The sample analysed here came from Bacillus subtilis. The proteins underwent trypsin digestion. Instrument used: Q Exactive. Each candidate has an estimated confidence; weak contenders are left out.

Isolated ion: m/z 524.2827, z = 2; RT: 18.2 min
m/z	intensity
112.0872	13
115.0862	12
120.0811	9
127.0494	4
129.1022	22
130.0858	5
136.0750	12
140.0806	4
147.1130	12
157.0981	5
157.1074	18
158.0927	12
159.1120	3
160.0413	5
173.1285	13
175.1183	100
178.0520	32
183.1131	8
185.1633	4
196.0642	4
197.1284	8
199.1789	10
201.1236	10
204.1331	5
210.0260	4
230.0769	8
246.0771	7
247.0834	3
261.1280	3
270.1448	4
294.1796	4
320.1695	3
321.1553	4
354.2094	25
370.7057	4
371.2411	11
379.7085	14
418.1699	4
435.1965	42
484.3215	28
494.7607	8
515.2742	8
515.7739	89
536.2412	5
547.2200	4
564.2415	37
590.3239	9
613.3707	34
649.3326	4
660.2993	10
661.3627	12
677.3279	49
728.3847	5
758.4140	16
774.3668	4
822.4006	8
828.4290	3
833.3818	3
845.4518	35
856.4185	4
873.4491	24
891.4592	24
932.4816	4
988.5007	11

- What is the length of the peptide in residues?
  Peptide length = 8 residues.

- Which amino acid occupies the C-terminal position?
  It is arginine (R).

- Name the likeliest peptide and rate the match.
  RYDELPVR [99%]

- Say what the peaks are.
  y1 175.1183
y3 371.2411
y4 484.3215
y5 613.3707
y6 728.3847
y7 891.4592
b2 320.1695
b3 435.1965
b4 564.2415
b5 677.3279
b6 774.3668
b7 873.4491
y1-H2O 157.1074
y1-NH3 158.0927
y3-NH3 354.2094
b3-NH3 418.1699
b4-NH3 547.2200
b5-NH3 660.2993
b7-NH3 856.4185
a4 536.2412
a5 649.3326
a7 845.4518
precursor-H2O^2 515.2742
precursor-NH3^2 515.7739
internal PV 197.1284
imm(R-NH3) 112.0872
imm(Y) 136.0750

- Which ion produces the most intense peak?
  The peak at m/z 175.1183 belongs to y1, i.e. the last residue (R), charge 1+.

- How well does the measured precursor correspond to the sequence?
  The m/z should be 524.2827 in theory, so the error is 0.0 ppm.

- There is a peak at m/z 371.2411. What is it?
  Peak at m/z 371.2411, assigned y3: the last 3 residues (PVR), charge 1+.